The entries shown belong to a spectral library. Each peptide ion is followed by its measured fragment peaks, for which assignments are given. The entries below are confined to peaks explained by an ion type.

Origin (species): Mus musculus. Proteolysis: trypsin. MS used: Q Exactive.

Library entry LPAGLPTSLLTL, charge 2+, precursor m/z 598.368
-----
(86.097, 21) <imm(L/I)>
(132.102, 6) <y1>
(215.140, 11) <y2-H2O>
(226.119, 10) <internal PAG>
(233.149, 32) <y2>
(311.208, 18) <a4>
(339.203, 36) <b4>
(399.225, 21) <internal LPTS>
(424.292, 24) <a5>
(452.287, 34) <b5>
(512.307, 32) <internal PTSLL>
(613.353, 9) <internal PTSLLT>
(632.373, 11) <b7-H2O>
(709.420, 22) <a8>
(719.408, 86) <b8-H2O>
(726.442, 34) <y7-H2O>
(737.419, 92) <b8>
(822.506, 29) <a9>
(832.491, 42) <b9-H2O>
(850.503, 100) <b9>
-----
Certainty: near certain, 99%

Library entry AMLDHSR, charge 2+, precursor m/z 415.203
-----
(86.096, 7) <imm(L/I)>
(104.053, 3) <imm(M)>
(110.071, 2) <imm(H)>
(175.090, 32) <a2>
(175.119, 8) <y1>
(203.085, 12) <b2>
(225.099, 3) <internal HS>
(248.617, 2) <y4-H2O²⁺>
(253.093, 4) <internal DH>
(257.622, 7) <y4²⁺>
(262.151, 10) <y2>
(305.159, 6) <y5-H2O²⁺>
(314.164, 20) <y5²⁺>
(366.177, 6) <internal LDH>
(371.171, 2) <y6-NH3²⁺>
(379.684, 19) <y6²⁺>
(381.198, 8) <y3-H2O>
(382.182, 4) <y3-NH3>
(399.210, 100) <y3>
(496.223, 4) <y4-H2O>
(497.210, 2) <y4-NH3>
(514.237, 50) <y4>
(627.316, 25) <y5>
-----
Certainty: near certain, 99%

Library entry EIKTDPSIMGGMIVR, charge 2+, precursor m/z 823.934
-----
(215.139, 1) <a2>
(345.177, 2) <internal KTD>
(454.265, 1) <b4-H2O>
(569.293, 3) <b5-H2O>
(587.302, 2) <b5>
(632.355, 4) <y6>
(702.870, 5) <y13²⁺>
(763.395, 8) <y7>
(814.931, 2) <p-H2O²⁺>
(876.479, 3) <y8>
(963.513, 5) <y9>
(1042.548, 4) <y10-H2O>
(1060.564, 100) <y10>
(1175.592, 16) <y11>
(1258.624, 2) <y12-H2O>
(1276.638, 28) <y12>
(1404.736, 5) <y13>
-----
Certainty: near certain, 99%

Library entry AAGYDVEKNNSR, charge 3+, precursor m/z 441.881
-----
(115.087, 6) <a2>
(136.076, 6) <imm(Y)>
(143.082, 3) <b2>
(193.097, 10) <internal GY-CO>
(221.092, 3) <internal GY>
(279.098, 3) <internal YD>
(336.119, 17) <internal GYD>
(365.186, 4) <y6-H2O²⁺>
(374.192, 3) <y6²⁺>
(376.196, 4) <y3>
(423.725, 10) <y7²⁺>
(481.239, 19) <y8²⁺>
(490.237, 24) <y4>
(562.769, 12) <y9²⁺>
(591.281, 35) <y10²⁺>
(601.308, 6) <y5-NH3>
(618.331, 55) <y5>
(626.801, 16) <y11²⁺>
(747.374, 100) <y6>
(829.409, 3) <y7-NH3>
(846.442, 44) <y7>
(961.468, 74) <y8>
-----
Certainty: near certain, 99%